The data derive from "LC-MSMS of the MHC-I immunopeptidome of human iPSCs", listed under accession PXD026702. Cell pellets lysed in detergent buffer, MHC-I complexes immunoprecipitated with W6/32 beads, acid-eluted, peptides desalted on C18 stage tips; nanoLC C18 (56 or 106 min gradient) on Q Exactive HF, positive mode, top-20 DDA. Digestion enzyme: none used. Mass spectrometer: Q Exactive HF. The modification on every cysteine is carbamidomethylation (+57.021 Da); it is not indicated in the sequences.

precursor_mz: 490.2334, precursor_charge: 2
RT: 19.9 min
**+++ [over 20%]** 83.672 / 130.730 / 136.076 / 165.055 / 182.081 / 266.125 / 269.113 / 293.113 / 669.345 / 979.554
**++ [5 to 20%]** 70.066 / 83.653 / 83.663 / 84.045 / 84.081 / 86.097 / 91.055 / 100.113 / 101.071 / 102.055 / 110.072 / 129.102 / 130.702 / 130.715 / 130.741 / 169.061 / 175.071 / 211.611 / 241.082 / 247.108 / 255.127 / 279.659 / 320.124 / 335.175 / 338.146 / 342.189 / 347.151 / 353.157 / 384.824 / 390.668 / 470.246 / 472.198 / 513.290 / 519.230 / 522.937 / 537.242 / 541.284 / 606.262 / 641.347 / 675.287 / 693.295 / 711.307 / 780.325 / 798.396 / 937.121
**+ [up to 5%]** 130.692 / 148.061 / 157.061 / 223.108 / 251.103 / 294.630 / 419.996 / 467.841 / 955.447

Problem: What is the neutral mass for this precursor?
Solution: (m/z − 1.00728) × 2 = 978.452 Da.

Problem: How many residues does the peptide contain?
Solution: Its length is 8 residues.

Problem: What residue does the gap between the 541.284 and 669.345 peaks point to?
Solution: The peaks are 128.061 apart, matching glutamine (Q) with residue mass 128.059.

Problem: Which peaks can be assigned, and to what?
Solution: 182.081: y1, 136.076: Imm-Y, 293.113: y2-H2O, 669.345: b6, 541.284: b5, 84.045: Imm-E-H2O, 101.071: Imm-Q, 102.055: Imm-E, 641.347: a6, 342.189: b3, 169.061: b2-NH3, 470.246: b4, 513.290: a5, 335.175: b6++

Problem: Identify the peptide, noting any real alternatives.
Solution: GQRQAQEY - 99%

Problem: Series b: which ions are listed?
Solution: b3, b4, b5 and b6.

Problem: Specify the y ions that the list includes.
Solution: y1.

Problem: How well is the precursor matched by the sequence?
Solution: Calc. m/z 490.2332, error +0.3 ppm.